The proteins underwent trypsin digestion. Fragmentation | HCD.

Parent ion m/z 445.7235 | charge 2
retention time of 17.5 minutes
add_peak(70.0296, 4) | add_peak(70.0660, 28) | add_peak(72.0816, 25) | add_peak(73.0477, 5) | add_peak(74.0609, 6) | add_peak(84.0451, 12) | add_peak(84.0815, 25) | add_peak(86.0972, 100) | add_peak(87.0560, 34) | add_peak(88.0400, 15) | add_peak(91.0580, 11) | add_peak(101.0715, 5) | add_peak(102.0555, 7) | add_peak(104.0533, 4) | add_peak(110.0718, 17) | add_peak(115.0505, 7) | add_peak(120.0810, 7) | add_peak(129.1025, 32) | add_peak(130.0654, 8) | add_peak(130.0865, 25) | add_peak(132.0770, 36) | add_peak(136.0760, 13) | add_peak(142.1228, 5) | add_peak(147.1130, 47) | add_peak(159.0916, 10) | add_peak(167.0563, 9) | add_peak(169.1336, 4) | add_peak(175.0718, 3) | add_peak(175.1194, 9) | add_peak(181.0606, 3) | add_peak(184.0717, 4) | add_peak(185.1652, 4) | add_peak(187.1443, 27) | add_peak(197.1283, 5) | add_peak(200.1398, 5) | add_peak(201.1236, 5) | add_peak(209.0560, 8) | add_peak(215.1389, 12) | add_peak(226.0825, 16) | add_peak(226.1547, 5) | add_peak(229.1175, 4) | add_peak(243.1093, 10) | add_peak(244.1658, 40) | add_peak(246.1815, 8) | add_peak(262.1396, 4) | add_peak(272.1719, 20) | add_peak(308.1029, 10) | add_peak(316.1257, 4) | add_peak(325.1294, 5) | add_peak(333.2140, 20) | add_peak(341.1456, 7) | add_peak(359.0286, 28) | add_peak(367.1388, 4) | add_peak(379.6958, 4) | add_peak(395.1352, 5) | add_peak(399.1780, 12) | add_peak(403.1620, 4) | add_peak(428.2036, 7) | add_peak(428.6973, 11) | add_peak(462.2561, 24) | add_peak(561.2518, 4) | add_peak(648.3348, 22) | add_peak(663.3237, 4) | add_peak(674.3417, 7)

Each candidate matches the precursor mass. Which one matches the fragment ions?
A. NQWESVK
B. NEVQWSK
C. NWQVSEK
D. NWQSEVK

A fits best.

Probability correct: 99%
Ion assignments: 72.08 = immonium V | 84.05 = immonium E-H2O | 84.08 = immonium K-NH3 | 87.06 = a1 | 101.07 = immonium Q | 102.06 = immonium E | 129.10 = y1-H2O | 130.09 = y1-NH3 | 147.11 = y1 | 159.09 = immonium W | 226.08 = b2-NH3 | 243.11 = b2 | 246.18 = y2 | 333.21 = y3 | 379.70 = y6-H2O(2+) | 403.16 = internal WES | 462.26 = y4 | 648.33 = y5